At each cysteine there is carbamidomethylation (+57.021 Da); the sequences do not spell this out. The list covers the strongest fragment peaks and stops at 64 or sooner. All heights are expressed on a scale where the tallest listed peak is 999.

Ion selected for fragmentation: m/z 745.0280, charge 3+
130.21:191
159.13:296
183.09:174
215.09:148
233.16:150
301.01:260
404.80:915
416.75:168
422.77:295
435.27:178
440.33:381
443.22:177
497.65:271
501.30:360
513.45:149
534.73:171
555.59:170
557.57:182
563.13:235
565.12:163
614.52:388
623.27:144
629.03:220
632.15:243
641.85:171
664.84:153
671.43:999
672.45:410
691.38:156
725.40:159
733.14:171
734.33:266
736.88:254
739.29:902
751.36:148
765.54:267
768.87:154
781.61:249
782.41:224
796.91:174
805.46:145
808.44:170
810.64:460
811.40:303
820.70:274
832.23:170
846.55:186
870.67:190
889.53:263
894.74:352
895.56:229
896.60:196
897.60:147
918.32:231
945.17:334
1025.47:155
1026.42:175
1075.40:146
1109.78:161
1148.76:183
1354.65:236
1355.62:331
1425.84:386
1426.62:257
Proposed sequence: RYDCWLMVDDAHGLGVLGR
Confidence: 0.99
Chemical formula: C97H149N29O28S2
Calculated monoisotopic mass: 2232.0568 Da
Precursor error: +2.4 ppm
Explained intensity: 48%
Bonds covered: 11 of 18
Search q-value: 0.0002
From protein: 8-amino-7-oxononanoate synthase (rkpG, A0A1S1P5A9)
Position in protein: 248-266
Organism: Methylorubrum extorquens
Labelled peaks: 671.43 = y7, 404.80 = y8(2+), 739.29 = parent-H2O(3+), 810.64 = b13(2+), 672.45 = y7 isotope, 614.52 = y6, 1425.84 = b11, 440.33 = y9(2+), 501.30 = y5, 894.74 = b6, 945.17 = b16(2+), 159.13 = imm(W), 781.61 = b5, 1354.65 = b10, 563.13 = b8(2+), 435.27 = b3, 555.59 = y11(2+), 808.44 = y8, 1109.78 = y11, 1025.47 = b7, 513.45 = b7(2+)

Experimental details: The sample derives from Methylorubrum extorquens PA1. Conditions of this sample: strain: PA1; material: bacterial cells. Digested with trypsin. Setup: Orbitrap Fusion, HCD. Expect fragment mass errors of up to 0.5 m/z.